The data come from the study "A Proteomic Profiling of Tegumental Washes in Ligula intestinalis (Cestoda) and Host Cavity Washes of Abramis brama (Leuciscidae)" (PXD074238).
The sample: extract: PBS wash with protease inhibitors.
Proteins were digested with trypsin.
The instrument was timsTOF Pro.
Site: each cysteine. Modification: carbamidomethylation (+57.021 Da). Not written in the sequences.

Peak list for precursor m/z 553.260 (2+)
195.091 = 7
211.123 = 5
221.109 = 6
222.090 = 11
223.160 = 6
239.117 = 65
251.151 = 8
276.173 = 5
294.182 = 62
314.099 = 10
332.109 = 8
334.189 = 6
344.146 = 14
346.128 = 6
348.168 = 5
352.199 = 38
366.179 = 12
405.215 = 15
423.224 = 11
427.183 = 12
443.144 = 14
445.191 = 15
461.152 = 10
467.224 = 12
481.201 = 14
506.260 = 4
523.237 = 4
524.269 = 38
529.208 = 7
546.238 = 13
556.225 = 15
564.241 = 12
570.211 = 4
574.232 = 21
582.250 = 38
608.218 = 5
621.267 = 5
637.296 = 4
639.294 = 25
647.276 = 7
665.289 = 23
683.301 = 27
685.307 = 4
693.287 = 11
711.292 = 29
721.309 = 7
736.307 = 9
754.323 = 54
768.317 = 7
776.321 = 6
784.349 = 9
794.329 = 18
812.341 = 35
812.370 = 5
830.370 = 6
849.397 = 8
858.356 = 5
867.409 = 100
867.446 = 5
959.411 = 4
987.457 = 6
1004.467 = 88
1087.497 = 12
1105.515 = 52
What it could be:
- THLDDTEFK (confidence 0.99)
Modifications: none
Matched intensity: 77%
Bond coverage: 8 of 8
Peptide ends: one end was not made by the enzyme
Residues whose order the peaks leave open: none
Peak annotations: a2 at 211.123, b2 at 239.117, int(HL) at 251.151, y2 at 294.182, int(DDT-H2O) at 314.099, int(DDT) at 332.109, b3-H2O at 334.189, int(LDD) at 344.146, b3 at 352.199, int(HLD) at 366.179, y3-H2O at 405.215, y3 at 423.224, int(LDDT) at 445.191, int(DDTE) at 461.152, b4 at 467.224, int(HLDD) at 481.201, y4-H2O at 506.260, y4 at 524.269, b5-H2O at 564.241, b5 at 582.250, y5 at 639.294, b6-H2O at 665.289, b6 at 683.301, y6-H2O at 736.307, y6 at 754.323, a7 at 784.349, b7-H2O at 794.329, b7 at 812.341, y7-H2O at 849.397, y7 at 867.409, b8 at 959.411, y8 at 1004.467, precursor at 1105.515